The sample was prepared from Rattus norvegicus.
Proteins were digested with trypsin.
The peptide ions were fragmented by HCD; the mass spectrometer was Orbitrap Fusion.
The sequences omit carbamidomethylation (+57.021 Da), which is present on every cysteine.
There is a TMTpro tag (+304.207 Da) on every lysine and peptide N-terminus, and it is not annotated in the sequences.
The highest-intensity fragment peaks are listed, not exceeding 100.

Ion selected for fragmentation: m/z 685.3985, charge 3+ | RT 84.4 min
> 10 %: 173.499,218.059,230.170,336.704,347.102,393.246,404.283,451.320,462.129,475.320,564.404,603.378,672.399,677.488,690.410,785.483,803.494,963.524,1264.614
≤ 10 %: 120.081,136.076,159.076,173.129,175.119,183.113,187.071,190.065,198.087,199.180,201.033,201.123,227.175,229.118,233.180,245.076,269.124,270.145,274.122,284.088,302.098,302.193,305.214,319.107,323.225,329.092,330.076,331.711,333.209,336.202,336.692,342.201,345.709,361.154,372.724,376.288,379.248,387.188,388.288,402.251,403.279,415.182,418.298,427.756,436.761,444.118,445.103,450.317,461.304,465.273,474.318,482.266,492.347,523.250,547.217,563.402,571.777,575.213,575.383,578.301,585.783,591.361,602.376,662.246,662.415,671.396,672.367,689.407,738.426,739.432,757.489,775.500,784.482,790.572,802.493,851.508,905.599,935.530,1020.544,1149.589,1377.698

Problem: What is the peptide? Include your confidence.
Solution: VAQSLCGEDLIIK [firm, 99%]

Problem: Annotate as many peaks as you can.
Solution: 564.404 (y2) | 451.320 (y1) | 803.494 (b5) | 690.410 (b4) | 462.129 (internal CGED) | 603.378 (b3) | 677.488 (y3) | 404.283 (b1) | 672.399 (b4-H2O) | 475.320 (b2) | 1264.614 (b9) | 785.483 (b5-H2O) | 347.102 (internal CGE) | 963.524 (b6) | 218.059 (internal CG) | 302.098 (internal GED) | 305.214 (tag ion) | 775.500 (a5) | 201.123 (internal SL) | 187.071 (internal GE) | 376.288 (a1) | 199.180 (internal LI-CO) | 790.572 (y4) | 173.129 (internal SL-CO) | 935.530 (a6) | 415.182 (internal GEDL) | 1020.544 (b7) | 1377.698 (b10) | 274.122 (internal LC) | 905.599 (y5) | 662.415 (a4) | 245.076 (internal ED) | 284.088 (internal GED-H2O) | 229.118 (internal DL) | 1149.589 (b8) | 575.383 (a3) | 329.092 (internal CGE-H2O) | 361.154 (internal SLC) | 159.076 (internal GE-CO) | 342.201 (internal DLI) | 190.065 (internal CG-CO) | 183.113 (internal SL-H2O) | 227.175 (internal LI)

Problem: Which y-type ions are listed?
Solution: y1, y2, y3, y4 and y5.

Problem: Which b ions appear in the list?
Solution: b1, b2, b3, b4, b5, b6, b7, b8, b9 and b10.

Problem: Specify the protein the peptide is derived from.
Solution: TAR DNA-binding protein 43 (Tardbp, A0A8I6GLU8), residues 239 to 251.

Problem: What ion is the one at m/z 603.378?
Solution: Peak at m/z 603.378, assigned b3: the first 3 residues (VAQ), charge 1+.